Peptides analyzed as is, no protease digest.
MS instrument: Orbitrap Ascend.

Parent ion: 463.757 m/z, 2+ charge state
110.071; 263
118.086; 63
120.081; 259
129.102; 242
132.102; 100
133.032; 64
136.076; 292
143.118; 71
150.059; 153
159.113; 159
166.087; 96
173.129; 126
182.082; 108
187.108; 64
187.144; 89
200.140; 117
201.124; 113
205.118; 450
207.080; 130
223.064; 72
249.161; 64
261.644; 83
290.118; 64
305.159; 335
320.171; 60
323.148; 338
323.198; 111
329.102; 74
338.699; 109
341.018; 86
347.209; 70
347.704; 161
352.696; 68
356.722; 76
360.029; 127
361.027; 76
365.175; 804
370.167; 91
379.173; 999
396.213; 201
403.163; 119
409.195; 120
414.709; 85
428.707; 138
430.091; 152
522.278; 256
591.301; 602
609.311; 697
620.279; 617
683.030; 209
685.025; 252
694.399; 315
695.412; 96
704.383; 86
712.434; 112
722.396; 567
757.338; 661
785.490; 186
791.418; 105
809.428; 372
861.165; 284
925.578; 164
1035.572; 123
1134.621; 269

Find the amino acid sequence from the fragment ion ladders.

Precursor m/z = 463.757, charge = 2+, neutral mass = 925.499 Da.

b ladder as read from the N-terminus, with a proton (1.007) as the base:
b ion 409.195: +408.188 = an unread stretch
b ion 522.278: +113.083 = L/I
b ion 609.311: +87.033 = S
b ion 722.396: +113.085 = L/I
b ion 809.428: +87.032 = S
Spacing between the final b ion and MH+ minus water: 99.07 = V

Together the steps give <gap 408.188>LSLSV, with each open stretch written as its mass. I and L are not distinguished.

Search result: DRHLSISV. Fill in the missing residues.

DRH weighs 408.187, for the gap of 408.188.
The peptide's calculated mass is 925.498 Da.

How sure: 0.99
Peak assignments: immonium H (110.071), y1 (118.086), y2-H2O (187.108), y2 (205.118), b4^2+ (261.644), b5^2+ (305.159), b6-H2O^2+ (352.696), b7-H2O^2+ (396.213), b3 (409.195), b4 (522.278), b5-H2O (591.301), b5 (609.311), a6 (694.399), b6-H2O (704.383), b6 (722.396), b7-H2O (791.418), b7 (809.428)